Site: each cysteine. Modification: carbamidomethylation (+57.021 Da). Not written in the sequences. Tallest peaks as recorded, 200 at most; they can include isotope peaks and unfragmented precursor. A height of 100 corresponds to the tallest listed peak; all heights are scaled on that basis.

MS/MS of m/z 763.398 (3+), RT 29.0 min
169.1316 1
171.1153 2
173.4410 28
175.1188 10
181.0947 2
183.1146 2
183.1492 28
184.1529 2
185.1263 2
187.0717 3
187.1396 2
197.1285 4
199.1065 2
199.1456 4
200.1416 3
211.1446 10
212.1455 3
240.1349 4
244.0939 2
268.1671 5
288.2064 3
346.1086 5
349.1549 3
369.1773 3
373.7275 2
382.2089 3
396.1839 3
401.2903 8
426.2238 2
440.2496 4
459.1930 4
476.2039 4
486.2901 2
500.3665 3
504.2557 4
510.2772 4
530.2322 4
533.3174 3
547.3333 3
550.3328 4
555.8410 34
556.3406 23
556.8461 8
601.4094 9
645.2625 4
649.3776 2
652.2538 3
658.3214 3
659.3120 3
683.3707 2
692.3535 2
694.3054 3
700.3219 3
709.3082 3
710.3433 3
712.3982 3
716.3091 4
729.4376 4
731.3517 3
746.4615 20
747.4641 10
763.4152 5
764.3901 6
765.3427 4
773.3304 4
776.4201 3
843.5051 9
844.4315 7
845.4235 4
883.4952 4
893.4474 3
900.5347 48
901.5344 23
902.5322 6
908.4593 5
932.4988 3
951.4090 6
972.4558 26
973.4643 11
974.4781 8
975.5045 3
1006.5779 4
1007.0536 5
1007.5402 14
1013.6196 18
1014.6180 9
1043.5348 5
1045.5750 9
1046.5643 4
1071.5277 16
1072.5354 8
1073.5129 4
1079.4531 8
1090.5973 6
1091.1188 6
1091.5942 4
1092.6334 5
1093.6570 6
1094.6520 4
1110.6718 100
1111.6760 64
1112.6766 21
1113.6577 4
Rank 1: KACEM[+31.9898]LADAGVPLGNQTVLLR
Est. probability: 85%
Mods: dioxidation on M5
Monoisotopic mass: 2287.1664 Da
Explained intensity: 58%
Backbone bonds with an ion: 14 of 20
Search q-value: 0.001
Protein match: L-lysine 2,3-aminomutase (kamA, Q8RHX4)
Species: Fusobacterium nucleatum
Observed mass: 2287.172 Da
Order not shown by the fragments: K1-A2, C3-M5, A7-D8, A9-G10, N15-Q16
Ions assigned: y(10)+ at 1110.6718 | y(10)+ M+1 at 1111.6760 | y(8)+ at 900.5347 | y(10)++ at 555.8410 | int. PL-CO at 183.1492 | y(10)++ M+1 at 556.3406 | y(8)+ M+1 at 901.5344 | y(10)+ M+2 at 1112.6766 | y(9)+ at 1013.6196 | y(1)+ at 175.1188 | int. PL at 211.1446 | y(9)+ M+1 at 1014.6180 | y(7)+ at 843.5051 | y(5)+ at 601.4094 | y(10)++ M+2 at 556.8461 | b(10)+ at 1079.4531 | y(3)+ at 401.2903 | b(8)+ at 951.4090 | y(8)+ M+2 at 902.5322 | y(10)-NH3+ at 1093.6570 | int. PLG at 268.1671 | int. VP at 197.1285 | b(6)+ at 765.3427 | b(8)++ at 476.2039 | y(10)-NH3+ M+1 at 1094.6520 | y(10)-NH3++ at 547.3333 | y(2)+ at 288.2064 | int. AD at 187.0717 | b(2)+ at 200.1416 | y(4)+ at 500.3665 | b(5)+ at 652.2538 | int. PL M+1 at 212.1455 | int. DAG at 244.0939 | int. PL-CO M+1 at 184.1529 | int. LG at 171.1153 | b(2)-NH3+ at 183.1146

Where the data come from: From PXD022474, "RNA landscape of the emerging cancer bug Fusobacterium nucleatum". Biological source: Fusobacterium nucleatum subsp. nucleatum ATCC 23726. Proteins alkylated, acetone precipitated and trypsin digested; peptides desalted and analysed by nano LC-MS/MS on an Orbitrap Fusion with PicoView ion source. The sample: strain: ATCC 23726. The proteins underwent trypsin digestion. Measured on Orbitrap Fusion (HCD).